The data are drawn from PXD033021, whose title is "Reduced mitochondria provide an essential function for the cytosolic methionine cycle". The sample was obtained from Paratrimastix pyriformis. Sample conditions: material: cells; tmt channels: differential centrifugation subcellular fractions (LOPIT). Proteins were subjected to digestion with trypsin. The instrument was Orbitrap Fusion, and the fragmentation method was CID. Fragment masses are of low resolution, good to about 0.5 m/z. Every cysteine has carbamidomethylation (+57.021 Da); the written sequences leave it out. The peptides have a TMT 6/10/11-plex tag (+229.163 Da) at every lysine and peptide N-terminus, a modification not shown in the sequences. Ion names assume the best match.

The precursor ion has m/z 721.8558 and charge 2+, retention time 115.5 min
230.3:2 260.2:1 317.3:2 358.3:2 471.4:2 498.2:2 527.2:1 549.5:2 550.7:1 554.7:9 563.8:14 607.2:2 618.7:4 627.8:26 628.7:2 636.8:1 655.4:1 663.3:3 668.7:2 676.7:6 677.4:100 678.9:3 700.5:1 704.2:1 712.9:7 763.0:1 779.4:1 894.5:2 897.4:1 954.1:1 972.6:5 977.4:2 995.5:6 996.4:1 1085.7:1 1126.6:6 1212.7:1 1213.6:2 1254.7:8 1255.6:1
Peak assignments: y3+ at 317.3 | b6+ at 894.5 | b7+ at 995.5 | b8+ at 1126.6 | b9+ at 1254.7 | prec-H2O++ at 712.9 | b7+ 13C at 996.4 | b9+ 13C at 1255.6
Candidates:
* LTGDYDTMQVA | high, 90%
Formula: C59[13C]4H100N13[15N]O22S | Precursor error: +0.6 ppm | Bond coverage: 4 of 10 | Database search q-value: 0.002